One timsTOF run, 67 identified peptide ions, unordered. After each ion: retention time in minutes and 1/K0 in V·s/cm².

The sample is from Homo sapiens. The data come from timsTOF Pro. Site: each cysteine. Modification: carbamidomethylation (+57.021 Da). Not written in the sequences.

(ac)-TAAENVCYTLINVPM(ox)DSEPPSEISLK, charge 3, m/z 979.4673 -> 1/K0 1.074, RT 91.6 min
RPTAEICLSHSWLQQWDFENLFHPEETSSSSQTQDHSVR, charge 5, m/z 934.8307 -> 1/K0 1.157, RT 85.1 min
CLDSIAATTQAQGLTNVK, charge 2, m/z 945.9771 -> 1/K0 1.248, RT 56.7 min
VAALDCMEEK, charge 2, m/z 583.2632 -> 1/K0 0.920, RT 36.6 min
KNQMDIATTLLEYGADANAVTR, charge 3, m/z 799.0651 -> 1/K0 1.066, RT 81.2 min
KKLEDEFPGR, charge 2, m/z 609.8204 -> 1/K0 0.910, RT 25.7 min
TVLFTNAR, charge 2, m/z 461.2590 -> 1/K0 0.835, RT 35.8 min
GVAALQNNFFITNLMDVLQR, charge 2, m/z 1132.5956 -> 1/K0 1.262, RT 108.9 min
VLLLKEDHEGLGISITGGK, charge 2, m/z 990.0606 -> 1/K0 1.225, RT 60.5 min
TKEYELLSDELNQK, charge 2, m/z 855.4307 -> 1/K0 1.114, RT 51.3 min
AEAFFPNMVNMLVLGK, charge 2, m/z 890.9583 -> 1/K0 1.124, RT 103.1 min
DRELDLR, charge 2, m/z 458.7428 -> 1/K0 0.806, RT 24.8 min
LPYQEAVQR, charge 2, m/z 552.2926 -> 1/K0 0.874, RT 34.3 min
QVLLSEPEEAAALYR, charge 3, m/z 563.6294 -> 1/K0 0.881, RT 66.9 min
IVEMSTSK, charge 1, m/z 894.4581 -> 1/K0 1.235, RT 20.7 min
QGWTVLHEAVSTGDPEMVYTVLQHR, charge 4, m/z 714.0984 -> 1/K0 0.993, RT 80.2 min
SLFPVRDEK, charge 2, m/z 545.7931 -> 1/K0 0.879, RT 34.0 min
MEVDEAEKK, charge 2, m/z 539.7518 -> 1/K0 0.876, RT 14.5 min
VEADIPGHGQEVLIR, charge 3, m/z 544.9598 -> 1/K0 0.914, RT 47.6 min
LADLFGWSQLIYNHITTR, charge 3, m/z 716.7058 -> 1/K0 0.944, RT 100.3 min
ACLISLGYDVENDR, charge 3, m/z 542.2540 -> 1/K0 0.855, RT 66.0 min
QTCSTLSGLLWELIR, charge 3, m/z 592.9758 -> 1/K0 0.884, RT 105.5 min
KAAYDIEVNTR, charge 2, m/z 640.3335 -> 1/K0 0.948, RT 32.1 min
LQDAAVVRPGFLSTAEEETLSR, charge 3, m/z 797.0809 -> 1/K0 0.977, RT 67.7 min
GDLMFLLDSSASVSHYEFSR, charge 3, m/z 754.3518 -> 1/K0 0.967, RT 87.7 min
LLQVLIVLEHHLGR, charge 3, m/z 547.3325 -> 1/K0 0.852, RT 82.9 min
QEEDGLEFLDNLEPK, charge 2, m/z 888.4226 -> 1/K0 1.108, RT 83.7 min
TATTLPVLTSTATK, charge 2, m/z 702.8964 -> 1/K0 0.986, RT 51.7 min
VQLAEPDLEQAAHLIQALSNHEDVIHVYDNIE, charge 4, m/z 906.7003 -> 1/K0 1.094, RT 103.3 min
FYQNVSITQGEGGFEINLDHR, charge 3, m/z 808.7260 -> 1/K0 1.057, RT 69.0 min
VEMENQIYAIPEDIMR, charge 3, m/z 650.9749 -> 1/K0 0.927, RT 83.2 min
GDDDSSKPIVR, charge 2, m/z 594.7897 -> 1/K0 0.897, RT 14.7 min
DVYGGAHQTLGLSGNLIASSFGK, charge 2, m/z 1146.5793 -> 1/K0 1.297, RT 75.9 min
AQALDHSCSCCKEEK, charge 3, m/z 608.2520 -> 1/K0 0.855, RT 6.8 min
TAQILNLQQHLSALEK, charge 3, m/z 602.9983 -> 1/K0 0.876, RT 64.0 min
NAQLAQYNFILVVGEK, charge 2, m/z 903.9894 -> 1/K0 1.146, RT 81.8 min
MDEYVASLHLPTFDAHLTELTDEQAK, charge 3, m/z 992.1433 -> 1/K0 1.097, RT 83.6 min
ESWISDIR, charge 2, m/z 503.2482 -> 1/K0 0.850, RT 53.1 min
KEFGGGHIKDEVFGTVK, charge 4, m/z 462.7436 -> 1/K0 0.805, RT 39.6 min
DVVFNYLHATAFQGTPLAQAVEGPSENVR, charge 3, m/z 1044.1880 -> 1/K0 1.045, RT 93.0 min
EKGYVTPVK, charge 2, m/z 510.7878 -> 1/K0 0.855, RT 18.2 min
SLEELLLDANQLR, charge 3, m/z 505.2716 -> 1/K0 0.835, RT 86.4 min
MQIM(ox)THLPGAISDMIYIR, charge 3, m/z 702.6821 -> 1/K0 0.899, RT 81.1 min
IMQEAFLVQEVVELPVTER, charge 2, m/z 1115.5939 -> 1/K0 1.247, RT 98.9 min
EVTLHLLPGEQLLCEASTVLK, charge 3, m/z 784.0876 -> 1/K0 0.955, RT 98.6 min
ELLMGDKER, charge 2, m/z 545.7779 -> 1/K0 0.892, RT 25.8 min
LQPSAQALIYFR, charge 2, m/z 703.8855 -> 1/K0 1.062, RT 106.9 min
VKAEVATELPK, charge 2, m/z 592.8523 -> 1/K0 0.912, RT 54.4 min
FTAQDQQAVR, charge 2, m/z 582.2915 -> 1/K0 0.877, RT 23.7 min
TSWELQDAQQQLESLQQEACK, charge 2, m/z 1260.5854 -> 1/K0 1.299, RT 80.8 min
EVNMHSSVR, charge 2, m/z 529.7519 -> 1/K0 0.855, RT 14.7 min
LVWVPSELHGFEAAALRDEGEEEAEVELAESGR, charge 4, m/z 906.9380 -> 1/K0 0.977, RT 90.9 min
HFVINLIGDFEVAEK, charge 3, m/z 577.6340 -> 1/K0 0.856, RT 84.3 min
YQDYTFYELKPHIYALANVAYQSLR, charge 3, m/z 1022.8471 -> 1/K0 1.124, RT 91.4 min
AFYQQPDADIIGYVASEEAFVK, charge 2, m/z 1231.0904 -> 1/K0 1.314, RT 95.3 min
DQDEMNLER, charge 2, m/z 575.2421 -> 1/K0 0.880, RT 31.7 min
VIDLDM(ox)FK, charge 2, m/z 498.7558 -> 1/K0 0.852, RT 19.0 min
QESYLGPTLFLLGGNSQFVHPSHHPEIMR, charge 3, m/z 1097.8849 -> 1/K0 1.194, RT 77.8 min
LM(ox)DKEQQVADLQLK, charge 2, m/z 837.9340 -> 1/K0 1.077, RT 40.6 min
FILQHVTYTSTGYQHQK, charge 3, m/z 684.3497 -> 1/K0 0.967, RT 41.2 min
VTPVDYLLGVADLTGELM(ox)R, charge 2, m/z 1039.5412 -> 1/K0 1.202, RT 108.0 min
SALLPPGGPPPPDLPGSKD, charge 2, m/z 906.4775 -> 1/K0 1.116, RT 64.0 min
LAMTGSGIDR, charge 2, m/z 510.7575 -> 1/K0 0.850, RT 33.7 min
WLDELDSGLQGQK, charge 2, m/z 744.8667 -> 1/K0 1.015, RT 63.0 min
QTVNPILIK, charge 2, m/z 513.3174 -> 1/K0 0.874, RT 46.5 min
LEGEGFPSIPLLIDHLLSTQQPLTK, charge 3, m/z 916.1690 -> 1/K0 1.015, RT 107.8 min
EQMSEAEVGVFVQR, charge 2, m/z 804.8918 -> 1/K0 1.051, RT 56.3 min